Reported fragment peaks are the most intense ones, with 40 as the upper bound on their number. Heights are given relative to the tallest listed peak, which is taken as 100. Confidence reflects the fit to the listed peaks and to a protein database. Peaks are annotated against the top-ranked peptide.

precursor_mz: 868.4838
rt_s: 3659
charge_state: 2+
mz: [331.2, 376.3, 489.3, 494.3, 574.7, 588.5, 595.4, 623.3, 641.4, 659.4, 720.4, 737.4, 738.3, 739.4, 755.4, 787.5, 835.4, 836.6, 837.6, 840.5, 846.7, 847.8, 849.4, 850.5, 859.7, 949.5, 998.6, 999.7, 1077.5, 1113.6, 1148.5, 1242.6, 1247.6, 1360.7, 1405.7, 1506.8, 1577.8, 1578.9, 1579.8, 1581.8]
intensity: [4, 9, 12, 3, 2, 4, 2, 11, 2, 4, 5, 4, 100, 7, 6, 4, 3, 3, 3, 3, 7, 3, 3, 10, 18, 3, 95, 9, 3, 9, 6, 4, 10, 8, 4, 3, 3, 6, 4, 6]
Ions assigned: 376.3 is y1+; 489.3 is y2+; 588.5 is y3+; 659.4 is y4+; 787.5 is y5+; 998.6 is y7+; 1113.6 is y8+; 1242.6 is y9+; 1405.7 is y10+; 331.2 is b1+; 494.3 is b2+; 623.3 is b3+; 738.3 is b4+; 835.4 is b5+; 949.5 is b6+; 1077.5 is b7+; 1148.5 is b8+; 1247.6 is b9+; 1360.7 is b10+; 641.4 is y4-H2O+; 720.4 is b4-H2O+; 595.4 is a3+; 859.7 is p-H2O++; 739.4 is b4+ isotope; 999.7 is y7+ isotope
Possible sequences:
* (tmt)-TYEDPNQAVLK(tmt)	confident
Modifications: a TMT 6/10/11-plex tag on the N-terminus and a TMT 6/10/11-plex tag on K11
Theoretical neutral mass: 1734.9558 Da
Precursor error: -1.6 ppm
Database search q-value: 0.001
From protein: Ephrin type-A receptor 2 (EPHA2, P29317)
Position in protein: 593-603
Organism: Homo sapiens
Neutral mass: 1734.953 Da
Specificity: one end was not made by the enzyme
Order not fixed by the main ion series: none

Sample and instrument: This sample is of Homo sapiens origin. Conditions of this sample: fraction: 18. Protease: trypsin. How were the spectra acquired? On Orbitrap Fusion Lumos, using CID. Expect fragment mass errors of up to 0.5 m/z.